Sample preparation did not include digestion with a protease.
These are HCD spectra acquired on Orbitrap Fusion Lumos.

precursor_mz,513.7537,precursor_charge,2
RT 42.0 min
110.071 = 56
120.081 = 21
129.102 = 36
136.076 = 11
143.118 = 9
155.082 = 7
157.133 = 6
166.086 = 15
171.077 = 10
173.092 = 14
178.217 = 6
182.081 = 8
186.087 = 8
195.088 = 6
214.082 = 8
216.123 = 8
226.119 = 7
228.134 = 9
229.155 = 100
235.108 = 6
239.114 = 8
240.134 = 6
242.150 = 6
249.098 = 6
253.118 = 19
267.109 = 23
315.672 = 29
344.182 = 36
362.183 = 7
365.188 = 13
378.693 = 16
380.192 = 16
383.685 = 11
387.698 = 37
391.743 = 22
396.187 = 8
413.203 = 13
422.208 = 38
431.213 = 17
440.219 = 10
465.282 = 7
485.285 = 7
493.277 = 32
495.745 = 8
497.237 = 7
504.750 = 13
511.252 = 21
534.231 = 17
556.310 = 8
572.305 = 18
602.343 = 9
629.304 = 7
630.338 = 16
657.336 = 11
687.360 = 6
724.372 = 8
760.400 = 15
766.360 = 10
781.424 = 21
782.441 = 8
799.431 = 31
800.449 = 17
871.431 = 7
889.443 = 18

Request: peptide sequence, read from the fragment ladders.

The precursor ion at m/z 513.7537 carries charge 2+, so its neutral mass is 1025.493 Da.

Start at 19.018 (water plus a proton) and follow the y series from the C-terminus:
y1 166.086: +147.068 = F
y2 253.118: +87.032 = S
y 534.231: +281.113 = an unassigned stretch
y 760.400: +226.169 = perhaps L/I + L/I
y 889.443: +129.043 = E
Spacing between the final y ion and MH+: 137.06 = H

b series from the N-terminal end, starting value H+ (1.007):
b2 267.109: +266.102 = a gap that could be E + H
b3 380.192: +113.083 = L/I
b4 493.277: +113.085 = L/I
b5 630.338: +137.061 = H
b6 687.360: +57.022 = G
Last b ion to MH+ minus water: 321.13 = an unassigned stretch

Between the cleavages of b 687.360 and y 253.118, by the precursor mass: 87.03 = S

The matching sequence is HELIHGSSF, which has a calculated mass of 1025.493 Da. These steps cannot tell L from I.

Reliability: 99%
Peak identities:
  166.086 y1
  253.118 y2
  534.231 y5
  760.400 y7
  889.443 y8
  267.109 b2
  380.192 b3
  493.277 b4
  630.338 b5
  315.672 b5^2
  687.360 b6
  344.182 b6^2
  387.698 b7^2
  431.213 b8^2
  235.108 y2-18
  629.304 y6-18
  871.431 y8-18
  249.098 b2-18
  362.183 b3-18
  378.693 b7-18^2
  422.208 b8-18^2
  239.114 a2
  465.282 a4
  602.343 a5
  504.750 precursor-18^2
  195.088 internal HG
  110.071 imm H
  120.081 imm F